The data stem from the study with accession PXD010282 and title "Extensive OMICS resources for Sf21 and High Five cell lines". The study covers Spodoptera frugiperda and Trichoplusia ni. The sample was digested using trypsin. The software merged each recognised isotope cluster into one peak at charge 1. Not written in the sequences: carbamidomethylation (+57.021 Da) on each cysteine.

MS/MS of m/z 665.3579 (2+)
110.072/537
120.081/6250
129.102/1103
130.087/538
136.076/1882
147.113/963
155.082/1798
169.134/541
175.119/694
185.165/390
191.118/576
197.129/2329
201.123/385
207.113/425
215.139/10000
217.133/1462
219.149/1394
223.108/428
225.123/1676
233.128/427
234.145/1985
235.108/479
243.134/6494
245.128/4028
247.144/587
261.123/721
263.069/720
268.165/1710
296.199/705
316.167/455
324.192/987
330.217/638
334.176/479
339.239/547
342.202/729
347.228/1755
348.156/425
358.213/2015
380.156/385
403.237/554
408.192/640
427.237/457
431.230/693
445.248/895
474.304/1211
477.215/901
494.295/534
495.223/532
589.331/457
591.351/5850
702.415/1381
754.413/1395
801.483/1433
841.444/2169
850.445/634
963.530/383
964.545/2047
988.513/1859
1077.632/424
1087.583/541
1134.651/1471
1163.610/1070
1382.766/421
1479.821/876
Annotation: 147.113 is y1, 234.145 is y2, 347.228 is y3, 494.295 is y4, 591.351 is y5, 754.413 is y6, 841.444 is y7, 988.513 is y8, 1087.583 is y9, 243.134 is b2, 342.202 is b3, 129.102 is y1-H2O, 130.087 is y1-NH3, 225.123 is b2-H2O, 324.192 is b3-H2O, 215.139 is a2, 201.123 is IS internal, 207.113 is FS-CO internal, 217.133 is PF-CO internal, 219.149 is VF-CO internal, 233.128 is YP-CO internal, 235.108 is FS internal, 245.128 is PF internal, 247.144 is VF internal, 261.123 is YP internal, 316.167 is VFS-H2O internal, 334.176 is VFS internal, 348.156 is SYP internal, 358.213 is PFI internal, 408.192 is YPF internal, 445.248 is PFIS internal, 495.223 is FSYP internal, 120.081 is Imm-F, 136.076 is Imm-Y
Likeliest peptide: ELVFSYPFISK, probability 99%
Molecular formula: C66H96N12O17
Calculated monoisotopic mass: 1328.7016 Da
Share of listed intensity explained: 70%
Measured neutral mass: 1328.701 Da
Order taken from the database: E1-L2